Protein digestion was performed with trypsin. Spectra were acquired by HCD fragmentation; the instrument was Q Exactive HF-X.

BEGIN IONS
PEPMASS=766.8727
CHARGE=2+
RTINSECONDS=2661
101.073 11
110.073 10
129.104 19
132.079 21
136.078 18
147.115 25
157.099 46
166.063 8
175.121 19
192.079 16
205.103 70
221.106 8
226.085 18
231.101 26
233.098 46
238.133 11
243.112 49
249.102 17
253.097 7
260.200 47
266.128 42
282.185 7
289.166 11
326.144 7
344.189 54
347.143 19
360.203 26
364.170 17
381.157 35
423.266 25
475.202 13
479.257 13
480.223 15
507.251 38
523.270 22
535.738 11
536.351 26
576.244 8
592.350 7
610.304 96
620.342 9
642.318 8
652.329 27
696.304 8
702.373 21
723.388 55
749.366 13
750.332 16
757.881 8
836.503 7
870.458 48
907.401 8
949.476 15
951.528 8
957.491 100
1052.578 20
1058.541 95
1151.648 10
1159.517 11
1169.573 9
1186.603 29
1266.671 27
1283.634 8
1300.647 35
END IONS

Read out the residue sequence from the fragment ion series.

The precursor is at m/z 766.8727, its charge is 2+, and its neutral mass is 1531.731 Da.

y series read C-terminus first; origin at water plus a proton (19.018):
y1 175.121: +156.103 = R
y2 289.166: +114.045 = N
y3 360.203: +71.037 = A
y4 523.270: +163.067 = Y
y5 610.304: +87.034 = S
y6 723.388: +113.084 = L/I
y7 870.458: +147.070 = F
y8 957.491: +87.033 = S
y9 1058.541: +101.050 = T
y10 1186.603: +128.062 = Q
y11 1300.647: +114.044 = N
MH+ - last y ion: 232.09 = perhaps M + T (order unknown)

The b ladder begins at 1.007 (a proton) and is read from the N-terminus:
b2 233.098: +232.091 = perhaps M + T (order unknown)
b3 347.143: +114.045 = N
b4 475.202: +128.059 = Q

Partial sequence: (232.091 Da)NQTSFLSYANR. Leu and Ile weigh the same, so both are written L.

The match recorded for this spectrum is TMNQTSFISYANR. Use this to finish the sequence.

232.091: TM, 232.088 by calculation
Total: 1531.709 Da calculated, 1531.731 Da from the precursor.

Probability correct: 99%
Marked peaks: 957.491 [y8] | 610.304 [y5] | 1058.541 [y9] | 205.103 [a2] | 723.388 [y6] | 243.112 [int(NQ)] | 870.458 [y7] | 233.098 [b2] | 1300.647 [y11] | 1186.603 [y10] | 360.203 [y3] | 523.270 [y4] | 347.143 [b3] | 175.121 [y1] | 136.078 [imm Y] | 475.202 [b4] | 289.166 [y2] | 101.073 [imm Q] | 1169.573 [y10-NH3] | 642.318 [y11-NH3++]